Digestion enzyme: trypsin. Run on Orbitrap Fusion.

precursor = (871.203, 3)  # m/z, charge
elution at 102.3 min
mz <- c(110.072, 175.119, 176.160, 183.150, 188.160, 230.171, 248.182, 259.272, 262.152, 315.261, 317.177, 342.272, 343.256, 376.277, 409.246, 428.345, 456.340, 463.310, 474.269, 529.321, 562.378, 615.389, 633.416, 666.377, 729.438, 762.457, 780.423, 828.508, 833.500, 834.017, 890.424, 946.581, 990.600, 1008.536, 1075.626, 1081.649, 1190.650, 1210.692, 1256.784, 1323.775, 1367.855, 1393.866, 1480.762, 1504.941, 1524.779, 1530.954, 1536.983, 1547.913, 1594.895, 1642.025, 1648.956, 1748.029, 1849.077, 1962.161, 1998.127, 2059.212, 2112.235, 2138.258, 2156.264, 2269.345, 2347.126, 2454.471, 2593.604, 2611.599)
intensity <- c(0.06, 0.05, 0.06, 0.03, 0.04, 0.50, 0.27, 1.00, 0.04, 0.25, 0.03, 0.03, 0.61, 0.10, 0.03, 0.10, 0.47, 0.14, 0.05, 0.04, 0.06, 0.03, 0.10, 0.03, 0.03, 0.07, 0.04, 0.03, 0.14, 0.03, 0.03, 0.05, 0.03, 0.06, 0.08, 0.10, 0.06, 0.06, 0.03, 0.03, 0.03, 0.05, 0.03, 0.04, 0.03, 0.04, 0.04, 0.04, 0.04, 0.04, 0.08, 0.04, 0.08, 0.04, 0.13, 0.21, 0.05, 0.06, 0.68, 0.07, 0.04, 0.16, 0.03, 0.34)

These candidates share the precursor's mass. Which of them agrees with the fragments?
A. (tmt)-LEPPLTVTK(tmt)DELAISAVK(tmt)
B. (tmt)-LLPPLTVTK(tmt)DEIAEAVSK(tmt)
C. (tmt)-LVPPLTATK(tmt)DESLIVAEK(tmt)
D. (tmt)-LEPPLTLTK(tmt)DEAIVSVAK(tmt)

Option B. The counts of b and y ions that match are 4 for A, 20 for B, 3 for C and 4 for D.

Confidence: very strong
Ions assigned:
230.171 → cleaved tag
315.261 → a(1)
343.256 → b(1)
376.277 → y(1)
409.246 → internal-PPLT
428.345 → a(2)
456.340 → b(2)
463.310 → y(2)
562.378 → y(3)
633.416 → y(4)
762.457 → y(5)
833.500 → y(6)
946.581 → y(7)
1075.626 → y(8)
1190.650 → y(9)
1536.983 → b(10)
1547.913 → y(10)
1648.956 → y(11)
1748.029 → y(12)
1849.077 → y(13)
1962.161 → y(14)
2059.212 → y(15)
2138.258 → y(16)-H2O
2156.264 → y(16)
2269.345 → y(17)
2611.599 → precursor